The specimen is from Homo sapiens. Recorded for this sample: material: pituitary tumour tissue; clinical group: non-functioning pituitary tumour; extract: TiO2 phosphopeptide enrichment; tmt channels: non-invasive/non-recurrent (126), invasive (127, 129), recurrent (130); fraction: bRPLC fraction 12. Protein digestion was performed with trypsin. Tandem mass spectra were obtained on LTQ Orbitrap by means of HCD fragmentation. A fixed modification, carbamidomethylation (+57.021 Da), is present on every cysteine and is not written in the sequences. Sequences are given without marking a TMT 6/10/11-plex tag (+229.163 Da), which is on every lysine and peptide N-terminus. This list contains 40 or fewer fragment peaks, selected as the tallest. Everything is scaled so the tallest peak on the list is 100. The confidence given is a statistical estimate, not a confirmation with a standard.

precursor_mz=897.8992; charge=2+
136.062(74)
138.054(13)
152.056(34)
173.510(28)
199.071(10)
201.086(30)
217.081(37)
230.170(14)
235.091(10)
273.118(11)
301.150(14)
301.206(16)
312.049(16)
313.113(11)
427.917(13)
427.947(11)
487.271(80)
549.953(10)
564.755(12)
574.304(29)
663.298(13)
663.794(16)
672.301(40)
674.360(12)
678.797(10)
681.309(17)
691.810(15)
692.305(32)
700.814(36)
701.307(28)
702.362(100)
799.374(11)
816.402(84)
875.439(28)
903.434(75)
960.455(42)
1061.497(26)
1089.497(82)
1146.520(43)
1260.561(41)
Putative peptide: AADSQNSGEGNTGAAES
Probability correct: 99%
Molecular formula: C66[13C]4H112N21[15N]O33
Monoisotopic mass: 1793.7867 Da
Protein's organism: Homo sapiens
Specificity: one end was not made by the enzyme
Order not fixed by the main ion series: A2-D3, T12-A15, E16-S17
Ions assigned:
m/z 201.086: internal AE
m/z 217.081: y2-H2O
m/z 230.170: intact tag
m/z 235.091: y2
m/z 273.118: internal GNT
m/z 301.150: internal TGAA
m/z 301.206: b1
m/z 487.271: b3
m/z 574.304: b4
m/z 702.362: b5
m/z 799.374: b6-NH3
m/z 816.402: b6
m/z 875.439: a7
m/z 903.434: b7
m/z 960.455: b8
m/z 1061.497: a9
m/z 1089.497: b9
m/z 1146.520: b10
m/z 1260.561: b11